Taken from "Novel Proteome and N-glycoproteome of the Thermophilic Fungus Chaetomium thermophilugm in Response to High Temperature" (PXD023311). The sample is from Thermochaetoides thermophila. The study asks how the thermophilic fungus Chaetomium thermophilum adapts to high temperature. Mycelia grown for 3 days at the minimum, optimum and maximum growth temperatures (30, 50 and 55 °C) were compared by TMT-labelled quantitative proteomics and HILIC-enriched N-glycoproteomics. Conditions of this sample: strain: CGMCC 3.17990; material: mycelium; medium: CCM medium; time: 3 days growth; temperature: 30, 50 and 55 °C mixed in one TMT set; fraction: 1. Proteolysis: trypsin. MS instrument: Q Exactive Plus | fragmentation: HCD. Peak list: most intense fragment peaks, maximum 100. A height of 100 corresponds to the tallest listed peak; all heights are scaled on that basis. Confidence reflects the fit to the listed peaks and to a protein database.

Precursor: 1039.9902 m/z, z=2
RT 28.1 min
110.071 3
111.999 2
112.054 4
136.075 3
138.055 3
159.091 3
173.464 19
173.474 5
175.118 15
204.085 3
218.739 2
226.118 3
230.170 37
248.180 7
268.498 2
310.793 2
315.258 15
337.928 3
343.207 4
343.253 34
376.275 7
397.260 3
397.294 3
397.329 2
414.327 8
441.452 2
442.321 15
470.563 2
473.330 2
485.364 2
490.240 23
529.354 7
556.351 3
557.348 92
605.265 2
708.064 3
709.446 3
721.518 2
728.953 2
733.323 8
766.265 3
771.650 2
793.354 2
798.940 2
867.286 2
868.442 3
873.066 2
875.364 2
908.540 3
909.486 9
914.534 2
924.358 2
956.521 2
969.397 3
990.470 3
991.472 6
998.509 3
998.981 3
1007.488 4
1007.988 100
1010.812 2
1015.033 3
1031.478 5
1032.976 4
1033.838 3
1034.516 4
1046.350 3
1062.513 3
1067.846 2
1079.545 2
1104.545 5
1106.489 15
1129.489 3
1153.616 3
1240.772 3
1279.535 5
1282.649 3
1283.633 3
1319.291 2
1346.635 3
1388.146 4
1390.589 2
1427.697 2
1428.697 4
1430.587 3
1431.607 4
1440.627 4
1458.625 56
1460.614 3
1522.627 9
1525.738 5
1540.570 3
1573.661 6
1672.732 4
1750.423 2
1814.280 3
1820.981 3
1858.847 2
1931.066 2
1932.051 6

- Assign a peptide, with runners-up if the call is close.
  (tmt)-IVDPM(ox)GDMLEQDWER, probability 0.98

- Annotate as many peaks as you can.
  175.118 y1 | 490.240 y3 | 605.265 y4 | 733.323 y5 | 1106.489 y8 | 1522.627 y12 | 343.253 b1 | 442.321 b2 | 557.348 b3 | 1458.625 y12-CH4SO | 1573.661 y13-CH4SO | 1672.732 y14-CH4SO | 909.486 b7-CH4SO | 1153.616 b9-CH4SO | 1282.649 b10-CH4SO | 1525.738 b12-CH4SO | 315.258 a1 | 414.327 a2 | 529.354 a3 | 1007.988 precursor-CH4SO 2+ | 1031.478 precursor-NH3 2+ | 159.091 W immonium | 230.170 intact tag

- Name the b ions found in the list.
  b1, b2 and b3.

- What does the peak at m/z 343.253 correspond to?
  m/z 343.253 = b1; the first residue (I), charge 1+.

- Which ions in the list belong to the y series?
  y1, y3, y4, y5, y8 and y12.